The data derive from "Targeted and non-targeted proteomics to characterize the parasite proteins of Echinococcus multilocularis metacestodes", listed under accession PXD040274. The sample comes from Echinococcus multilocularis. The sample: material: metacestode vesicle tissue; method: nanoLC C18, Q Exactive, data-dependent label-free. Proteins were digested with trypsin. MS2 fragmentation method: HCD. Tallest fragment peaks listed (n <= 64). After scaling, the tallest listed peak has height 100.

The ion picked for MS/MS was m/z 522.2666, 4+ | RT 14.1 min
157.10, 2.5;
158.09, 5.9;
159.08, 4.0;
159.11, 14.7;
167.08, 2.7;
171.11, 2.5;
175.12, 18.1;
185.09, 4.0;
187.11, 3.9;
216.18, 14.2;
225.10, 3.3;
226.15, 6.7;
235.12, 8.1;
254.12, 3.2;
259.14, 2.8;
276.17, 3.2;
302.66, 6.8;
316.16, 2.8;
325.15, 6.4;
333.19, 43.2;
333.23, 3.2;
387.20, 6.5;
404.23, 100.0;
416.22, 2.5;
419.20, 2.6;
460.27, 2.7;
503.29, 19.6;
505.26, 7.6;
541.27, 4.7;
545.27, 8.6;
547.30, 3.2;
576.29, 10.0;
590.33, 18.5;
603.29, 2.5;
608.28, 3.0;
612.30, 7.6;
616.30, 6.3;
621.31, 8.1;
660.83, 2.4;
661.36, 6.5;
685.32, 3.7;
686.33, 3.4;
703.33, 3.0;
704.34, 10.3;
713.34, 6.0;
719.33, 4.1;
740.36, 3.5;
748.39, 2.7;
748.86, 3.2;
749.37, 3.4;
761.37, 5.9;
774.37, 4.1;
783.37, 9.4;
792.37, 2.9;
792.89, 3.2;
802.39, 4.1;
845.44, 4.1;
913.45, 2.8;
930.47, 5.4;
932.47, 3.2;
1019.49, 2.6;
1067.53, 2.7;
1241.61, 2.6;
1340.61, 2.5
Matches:
* KPPHSPASQHSSPSASVAGTR | 99%
Mods: none | Precursor mass error: +1.0 ppm | Explained intensity: 78% | Bonds covered: 16 of 20 | From protein: Alveolar soft part sarcoma chromosome (EmuJ_001106000, A0A068YEU1) | Neutral mass: 2085.037 Da
What each peak is:
157.10 SP-CO internal
158.09 y1-NH3
159.08 AS internal
159.11 SV-CO internal
167.08 SP-H2O internal
171.11 VA internal
175.12 y1
185.09 SP internal
187.11 SV internal
225.10 HS internal
226.15 b2
235.12 PH internal
259.14 y2-NH3
276.17 y2
316.16 y3-NH3
333.19 y3
387.20 y4-NH3
404.23 y4
419.20 PPHS internal
460.27 b4
503.29 y5
547.30 b5
590.33 y6
608.28 PASQHS internal
612.30 b12-H2O++
621.31 b12++
660.83 b13-H2O++
661.36 y7
686.33 y14++
704.34 b14-H2O++
713.34 b14++
740.36 b15-NH3++
748.39 y8
748.86 b15++
761.37 y16-H2O++
783.37 b16-H2O++
792.37 b16++
845.44 y9
913.45 b9-NH3
930.47 b9
932.47 y10
1067.53 b10
1241.61 b12